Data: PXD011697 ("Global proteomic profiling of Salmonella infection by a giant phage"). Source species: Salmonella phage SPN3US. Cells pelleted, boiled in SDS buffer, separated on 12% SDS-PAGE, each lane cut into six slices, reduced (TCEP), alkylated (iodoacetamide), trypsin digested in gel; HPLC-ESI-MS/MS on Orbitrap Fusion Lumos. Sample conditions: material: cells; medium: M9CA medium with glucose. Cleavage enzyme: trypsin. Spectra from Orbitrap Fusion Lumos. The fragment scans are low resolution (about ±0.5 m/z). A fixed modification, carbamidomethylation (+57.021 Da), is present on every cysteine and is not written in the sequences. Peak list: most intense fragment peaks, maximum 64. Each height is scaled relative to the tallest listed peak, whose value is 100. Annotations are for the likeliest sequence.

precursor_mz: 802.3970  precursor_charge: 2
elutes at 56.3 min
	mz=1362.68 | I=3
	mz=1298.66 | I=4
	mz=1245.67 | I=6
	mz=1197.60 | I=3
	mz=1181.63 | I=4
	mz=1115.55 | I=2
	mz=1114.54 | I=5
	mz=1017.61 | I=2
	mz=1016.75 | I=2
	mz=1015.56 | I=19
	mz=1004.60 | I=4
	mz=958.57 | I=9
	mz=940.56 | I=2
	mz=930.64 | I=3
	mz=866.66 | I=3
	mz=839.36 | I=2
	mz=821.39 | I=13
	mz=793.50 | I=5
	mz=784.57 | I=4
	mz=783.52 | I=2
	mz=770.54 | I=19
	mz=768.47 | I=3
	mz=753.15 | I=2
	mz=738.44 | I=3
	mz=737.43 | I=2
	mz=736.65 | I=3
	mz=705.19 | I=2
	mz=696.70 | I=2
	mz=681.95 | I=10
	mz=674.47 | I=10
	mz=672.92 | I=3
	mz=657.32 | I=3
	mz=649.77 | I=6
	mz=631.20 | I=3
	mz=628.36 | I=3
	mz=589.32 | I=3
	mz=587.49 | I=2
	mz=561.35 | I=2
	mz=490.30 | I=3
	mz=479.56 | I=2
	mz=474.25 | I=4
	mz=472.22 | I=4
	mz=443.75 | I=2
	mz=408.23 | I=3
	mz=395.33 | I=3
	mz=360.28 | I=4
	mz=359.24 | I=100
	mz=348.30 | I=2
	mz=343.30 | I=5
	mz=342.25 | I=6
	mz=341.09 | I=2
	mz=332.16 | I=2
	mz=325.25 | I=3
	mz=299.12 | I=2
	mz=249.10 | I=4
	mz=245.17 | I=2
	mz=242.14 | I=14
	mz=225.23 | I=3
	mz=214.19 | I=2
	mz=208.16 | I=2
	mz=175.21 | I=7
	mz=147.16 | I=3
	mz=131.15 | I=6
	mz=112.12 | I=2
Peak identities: [(359.24, "y3"), (1015.56, "y9"), (242.14, "b2"), (821.39, "y7"), (674.47, "y6"), (681.95, "y12^2"), (958.57, "y8"), (175.21, "y1"), (1245.67, "b11"), (342.25, "y3-NH3"), (1114.54, "y10"), (343.30, "b3"), (793.50, "precursor-H2O^2"), (474.25, "y4"), (360.28, "y3 13C"), (472.22, "b4-H2O"), (628.36, "b6-H2O"), (490.30, "b4"), (657.32, "y6-NH3"), (225.23, "b2-NH3"), (325.25, "b3-H2O"), (589.32, "b5"), (1362.68, "y12"), (930.64, "b8"), (1017.61, "b9"), (1115.55, "y10 13C"), (1016.75, "y9 13C"), (940.56, "y8-H2O"), (783.52, "b7"), (587.49, "y5"), (214.19, "a2"), (245.17, "y2-NH3"), (561.35, "a5")]
What it could be: {"LQTM[+15.9949]VGHFSIDPSR": 0.99}
Modifications: oxidation on M4
Molecular formula: C69H110N20O22S
Calculated monoisotopic mass: 1602.7824 Da
Error: -1.9 ppm
Share of listed intensity explained: 71%
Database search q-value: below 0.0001